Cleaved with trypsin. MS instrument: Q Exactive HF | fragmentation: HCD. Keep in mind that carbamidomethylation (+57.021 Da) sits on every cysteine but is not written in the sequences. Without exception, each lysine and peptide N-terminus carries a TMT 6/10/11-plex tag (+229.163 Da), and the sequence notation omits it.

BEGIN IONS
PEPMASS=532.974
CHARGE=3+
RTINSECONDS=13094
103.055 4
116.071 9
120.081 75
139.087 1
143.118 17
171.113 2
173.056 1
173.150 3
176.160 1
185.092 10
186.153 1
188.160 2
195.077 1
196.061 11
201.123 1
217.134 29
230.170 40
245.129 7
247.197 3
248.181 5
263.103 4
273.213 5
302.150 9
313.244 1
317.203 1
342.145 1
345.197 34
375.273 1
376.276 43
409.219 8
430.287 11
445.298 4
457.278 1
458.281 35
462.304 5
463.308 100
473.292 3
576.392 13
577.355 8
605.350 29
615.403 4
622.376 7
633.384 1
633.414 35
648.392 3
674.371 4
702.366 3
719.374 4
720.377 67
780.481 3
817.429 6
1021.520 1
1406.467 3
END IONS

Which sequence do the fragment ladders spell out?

The precursor sits at m/z 532.974 with charge 3+, so the neutral mass is 1595.900 Da.

For the y series, read from the C-terminus and start from water plus a proton (19.018):
y1 376.276: +357.258 = K(+229.16)
y2 463.308: +87.032 = S
y3 576.392: +113.084 = L/I
y4 633.414: +57.022 = G
y5 780.481: +147.067 = F
Between the last y ion and the whole peptide (MH+): 816.43 = unidentified residues

From a start of one proton (1.007), the b ions read from the N-terminal end:
b1 345.197: +344.190 = D with the terminal +229.16
b2 458.281: +113.084 = L/I
b3 605.350: +147.069 = F
b4 720.377: +115.027 = D
b5 817.429: +97.052 = P
b7 1021.520: +204.091 = a gap that could be F + G
The whole peptide (MH+ - H2O) lies 557.38 above the last b ion, matching unidentified residues

Match = DLFDPFGLSK, mass (calc.) = 1595.896 Da. The masses do not tell L from I, so that choice is not read from the ladders.

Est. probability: 99%
Assigned peaks: {"120.081": "Imm-F", "143.118": "int. GL-CO", "171.113": "int. GL", "201.123": "int. LS", "217.134": "int. PF-CO", "230.170": "cleaved tag", "245.129": "int. PF", "263.103": "int. FD", "302.150": "int. PFG", "317.203": "a1", "345.197": "b1", "376.276": "y1", "430.287": "a2", "445.298": "y2-H2O", "458.281": "b2", "463.308": "y2", "576.392": "y3", "577.355": "a3", "605.350": "b3", "615.403": "y4-H2O", "633.414": "y4", "702.366": "b4-H2O", "720.377": "b4", "780.481": "y5", "817.429": "b5", "1021.520": "b7"}